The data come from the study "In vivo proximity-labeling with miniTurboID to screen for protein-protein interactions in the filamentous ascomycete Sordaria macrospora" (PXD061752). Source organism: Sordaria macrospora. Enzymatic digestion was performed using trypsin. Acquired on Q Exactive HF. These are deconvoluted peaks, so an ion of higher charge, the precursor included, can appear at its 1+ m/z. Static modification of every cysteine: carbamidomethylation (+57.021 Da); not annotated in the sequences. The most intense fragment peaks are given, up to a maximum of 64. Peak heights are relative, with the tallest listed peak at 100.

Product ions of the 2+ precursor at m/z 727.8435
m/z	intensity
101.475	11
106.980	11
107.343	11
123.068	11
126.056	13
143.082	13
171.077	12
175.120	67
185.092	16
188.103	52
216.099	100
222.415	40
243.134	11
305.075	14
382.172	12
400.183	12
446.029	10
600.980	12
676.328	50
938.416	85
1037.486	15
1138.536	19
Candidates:
1) NTTTVFDGSELDR | 0.99
PTMs: none
Chemical formula: C60H95N17O25
Calculated monoisotopic mass: 1453.6685 Da
Precursor mass error: +2.7 ppm
Bonds covered: 6 of 12
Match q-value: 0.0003
Explained peaks: [(175.12, "y1 +R"), (676.33, "y6"), (938.42, "y8 +FD"), (1037.49, "y9 +V"), (1138.54, "y10 +T"), (216.10, "b2 +NT"), (400.18, "b4-H2O"), (188.10, "a2"), (243.13, "int. EL")]